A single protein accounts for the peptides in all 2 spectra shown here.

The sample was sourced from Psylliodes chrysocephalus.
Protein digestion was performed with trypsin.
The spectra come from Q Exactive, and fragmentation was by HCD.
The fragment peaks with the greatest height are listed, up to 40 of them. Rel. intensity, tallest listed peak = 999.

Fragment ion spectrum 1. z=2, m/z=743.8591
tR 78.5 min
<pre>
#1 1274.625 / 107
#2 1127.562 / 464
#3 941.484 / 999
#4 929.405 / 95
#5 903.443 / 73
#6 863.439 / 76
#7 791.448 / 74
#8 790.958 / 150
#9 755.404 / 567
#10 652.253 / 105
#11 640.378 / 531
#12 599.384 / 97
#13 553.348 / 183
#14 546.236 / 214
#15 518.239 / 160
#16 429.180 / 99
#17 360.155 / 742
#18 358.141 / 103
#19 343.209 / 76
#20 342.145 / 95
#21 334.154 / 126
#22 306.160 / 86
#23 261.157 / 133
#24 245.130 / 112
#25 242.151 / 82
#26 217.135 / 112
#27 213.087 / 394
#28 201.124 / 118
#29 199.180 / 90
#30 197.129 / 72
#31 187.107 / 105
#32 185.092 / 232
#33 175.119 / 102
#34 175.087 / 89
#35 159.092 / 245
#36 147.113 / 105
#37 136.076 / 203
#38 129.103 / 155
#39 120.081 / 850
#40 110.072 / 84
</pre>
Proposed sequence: DPFWWDSPLRPA [99%]
Peak assignments: 120.081 -> immonium F | 159.092 -> immonium W | 185.092 -> a2 | 187.107 -> y2 | 213.087 -> b2 | 217.135 -> int PF-CO | 245.130 -> int PF | 306.160 -> int FW-CO | 334.154 -> int FW | 342.145 -> b3-H2O | 343.209 -> y3 | 360.155 -> b3 | 518.239 -> a4 | 546.236 -> b4 | 553.348 -> y5 | 640.378 -> y6 | 755.404 -> y7 | 941.484 -> y8 | 1127.562 -> y9 | 1274.625 -> y10

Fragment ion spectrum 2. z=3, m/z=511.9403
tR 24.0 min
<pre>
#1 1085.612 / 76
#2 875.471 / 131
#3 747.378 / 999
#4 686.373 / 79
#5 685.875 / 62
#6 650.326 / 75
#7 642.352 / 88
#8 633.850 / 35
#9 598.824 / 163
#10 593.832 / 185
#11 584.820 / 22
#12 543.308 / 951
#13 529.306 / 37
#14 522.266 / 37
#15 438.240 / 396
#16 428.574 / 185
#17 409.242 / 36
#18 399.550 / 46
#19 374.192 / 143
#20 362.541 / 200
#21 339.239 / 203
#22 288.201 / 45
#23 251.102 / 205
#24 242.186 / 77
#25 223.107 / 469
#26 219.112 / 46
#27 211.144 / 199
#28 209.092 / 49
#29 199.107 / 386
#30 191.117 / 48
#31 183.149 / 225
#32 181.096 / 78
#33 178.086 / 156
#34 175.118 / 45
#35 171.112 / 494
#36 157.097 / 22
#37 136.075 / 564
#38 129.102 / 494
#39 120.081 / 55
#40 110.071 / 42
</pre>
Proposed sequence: YSPTPIKPGAYSPR [99%]
Peak assignments: 136.075 -> immonium Y | 171.112 -> int PT-CO | 175.118 -> y1 | 181.096 -> int PT-H2O | 183.149 -> int PI-CO | 199.107 -> int PT | 211.144 -> int PI | 223.107 -> a2 | 242.186 -> int IK | 251.102 -> b2 | 339.239 -> int PIK | 374.192 -> y7 2+ | 409.242 -> int PTPI | 428.574 -> y12 3+ | 438.240 -> y8 2+ | 522.266 -> y4 | 543.308 -> y10 2+ | 593.832 -> y11 2+ | 633.850 -> y12-NH3 2+ | 642.352 -> y12 2+ | 650.326 -> y6 | 685.875 -> y13 2+ | 686.373 -> y13 2+ isotope | 747.378 -> y7 | 875.471 -> y8 | 1085.612 -> y10

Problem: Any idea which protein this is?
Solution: Myofilin (PSYICH_LOCUS15409, A0A9P0D7X3).

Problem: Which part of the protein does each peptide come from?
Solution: YSPTPIKPGAYSPR (206-219), DPFWWDSPLRPA (263-274).

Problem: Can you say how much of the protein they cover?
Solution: They cover 8% of the protein, 26 of its 313 residues.